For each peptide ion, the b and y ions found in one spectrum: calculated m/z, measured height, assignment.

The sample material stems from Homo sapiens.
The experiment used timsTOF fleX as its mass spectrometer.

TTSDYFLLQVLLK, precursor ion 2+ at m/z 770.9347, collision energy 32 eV
203.10 90 b2
260.20 98 y2
405.16 67 b4
472.35 50 y4
568.22 56 b5
600.41 34 y5
713.49 100 y6
715.29 40 b6
826.58 66 y7
828.38 60 b7
941.46 52 b8
973.64 54 y8
1069.52 19 b9
1136.71 28 y9
1168.59 60 b10
1251.73 29 y10
1338.77 30 y11

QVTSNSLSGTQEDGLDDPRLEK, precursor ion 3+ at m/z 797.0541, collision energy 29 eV
228.13 49 b2
321.70 49 y5++
329.18 36 b3
436.73 22 y7++
493.27 32 y8++
521.78 36 y9++
579.29 40 y10++
642.39 43 y5
643.81 34 y11++
707.84 53 y12++
757.42 31 y6
758.37 27 y13++
786.88 53 y14++
830.39 100 y15++
886.94 72 y16++
930.45 42 y17++
987.47 21 y18++
1000.96 12 b19++
1030.99 18 y19++
1042.55 19 y9
1057.50 49 b20++
1081.51 57 y20++
1131.05 62 y21++

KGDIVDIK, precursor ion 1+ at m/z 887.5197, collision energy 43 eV
474.29 40 y4
513.30 82 b5
587.38 67 y5
628.33 100 b6
702.40 43 y6
741.41 59 b7
759.42 39 y7

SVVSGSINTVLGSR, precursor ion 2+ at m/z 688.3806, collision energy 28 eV
286.18 59 b3
319.17 67 y3
373.21 52 b4
430.23 35 b5
432.26 87 y4
517.26 54 b6
531.32 54 y5
630.35 30 b7
632.37 77 y6
744.39 40 b8
746.42 54 y7
845.44 19 b9
859.50 30 y8
944.50 44 b10
946.53 55 y9
1003.55 100 y10
1057.59 38 b11
1090.59 42 y11
1114.61 45 b12
1189.65 36 y12

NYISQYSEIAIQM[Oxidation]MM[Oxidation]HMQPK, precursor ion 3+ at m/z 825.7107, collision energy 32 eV
252.14 27 y4++
278.11 38 b2
372.22 13 y3
391.20 100 b3
478.23 22 b4
533.22 4 y8++
606.29 28 b5
653.79 34 y10++
689.31 41 y11++
745.85 29 y12++
769.35 30 b6
787.36 14 y6
810.37 40 y13++
853.89 31 y14++
856.38 22 b7
918.40 18 y7
935.42 33 y15++
999.45 40 y16++
1042.97 99 y17++
1052.45 27 b17++
1098.51 22 b9
1099.51 33 y18++
1116.48 28 b18++
1181.04 37 y19++
1193.49 11 y9
1377.61 16 y11